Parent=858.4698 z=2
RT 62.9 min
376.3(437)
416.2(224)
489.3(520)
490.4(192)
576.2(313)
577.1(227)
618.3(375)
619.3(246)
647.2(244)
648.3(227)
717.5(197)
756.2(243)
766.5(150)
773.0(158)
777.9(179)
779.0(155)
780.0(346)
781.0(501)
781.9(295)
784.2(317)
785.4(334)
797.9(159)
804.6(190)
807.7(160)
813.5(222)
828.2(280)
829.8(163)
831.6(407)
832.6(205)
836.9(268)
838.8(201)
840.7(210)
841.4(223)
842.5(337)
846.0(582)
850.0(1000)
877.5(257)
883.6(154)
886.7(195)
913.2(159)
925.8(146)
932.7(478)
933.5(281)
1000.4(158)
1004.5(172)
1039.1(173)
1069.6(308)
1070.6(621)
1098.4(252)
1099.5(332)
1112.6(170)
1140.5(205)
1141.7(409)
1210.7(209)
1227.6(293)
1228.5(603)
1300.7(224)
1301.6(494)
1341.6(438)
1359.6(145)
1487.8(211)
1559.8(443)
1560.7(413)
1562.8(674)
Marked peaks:
mz,ion
376.3,y1
489.3,y2
618.3,y3
717.5,y4
831.6,y5
932.7,y6
1069.6,y7
1140.5,y8
1300.7,y9
416.2,b1
576.2,b2
647.2,b3
784.2,b4
1098.4,b7
1227.6,b8
813.5,y5-H2O
490.4,y2 isotope
832.6,y5 isotope
933.5,y6 isotope
Candidates, best first:
1) (+229.16)-WC(+57.02)AHTNVELK(+229.16), near certain
Molecular formula: C71[13C]8H124N18[15N]2O20S
Precursor mass error: +1.2 ppm
Matched intensity: 30%
Bond coverage: 9 of 9
Protein match: DNA-dependent protein kinase catalytic subunit (PRKDC, P78527)
Species: Homo sapiens
Neutral mass: 1714.925 Da
Residues whose order the peaks leave open: none

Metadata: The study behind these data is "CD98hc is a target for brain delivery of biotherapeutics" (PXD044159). The sample material stems from Homo sapiens. Brain capillaries lysed in DDM buffer, sonicated, reduced/alkylated, TCA-precipitated, LysC/trypsin digested, TMT 10-plex labelled, pooled, high-pH reversed-phase fractionated into 8 fractions; LC-MS2/MS3 on Orbitrap Fusion. Digested with trypsin. Precursors were fragmented using CID; instrument: Orbitrap Fusion. The fragment scans are low resolution (about ±0.5 m/z).